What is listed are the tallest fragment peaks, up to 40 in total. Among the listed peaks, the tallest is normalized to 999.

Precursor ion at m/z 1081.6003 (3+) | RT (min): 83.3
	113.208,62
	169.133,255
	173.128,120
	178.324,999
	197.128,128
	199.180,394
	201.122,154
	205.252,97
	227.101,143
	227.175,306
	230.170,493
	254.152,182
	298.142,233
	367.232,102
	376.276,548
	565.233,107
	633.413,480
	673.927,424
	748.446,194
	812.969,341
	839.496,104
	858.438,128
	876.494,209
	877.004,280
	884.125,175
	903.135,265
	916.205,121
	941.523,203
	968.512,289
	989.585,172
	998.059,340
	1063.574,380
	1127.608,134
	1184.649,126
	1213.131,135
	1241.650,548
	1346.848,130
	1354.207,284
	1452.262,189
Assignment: LILPVGPAGGNQMLEQYDK[TMT6plex]LQDGSIK[TMT6plex], probability 99%
PTMs: a TMT 6/10/11-plex tag on K19 and a TMT 6/10/11-plex tag on K26
Share of listed intensity explained: 76%
Bonds covered: 18 of 25
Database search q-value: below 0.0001
Protein match: Protein-L-isoaspartate(D-aspartate) O-methyltransferase (PCMT1, P22061)
Measured neutral mass: 3241.779 Da
Order not fixed by the main ion series: P4-V5, G6-A8, Y17-D18, G23-I25
Identified fragments:
m/z 376.276: y1
m/z 633.413: y4
m/z 748.446: y5
m/z 876.494: y6
m/z 1346.848: y8
m/z 673.927: y8^2
m/z 812.969: y10^2
m/z 877.004: y11^2
m/z 941.523: y12^2
m/z 998.059: y13^2
m/z 1063.574: y14^2
m/z 1184.649: y16^2
m/z 1213.131: y17^2
m/z 1241.650: y18^2
m/z 1354.207: y21^2
m/z 1452.262: y23^2
m/z 968.512: y23^3
m/z 227.175: b2
m/z 989.585: b11
m/z 1127.608: b19^2
m/z 199.180: a2
m/z 169.133: int PV-CO
m/z 173.128: int SI-CO
m/z 197.128: int PV
m/z 201.122: int SI
m/z 254.152: int PVG
m/z 367.232: int LPVG
m/z 230.170: intact tag

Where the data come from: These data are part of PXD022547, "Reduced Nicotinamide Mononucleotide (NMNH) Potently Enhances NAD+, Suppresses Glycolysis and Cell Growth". The origin of the sample is Homo sapiens. Sample conditions: material: cultured cells. The digestion used trypsin. Which instrument and fragmentation? Orbitrap Fusion Lumos and HCD.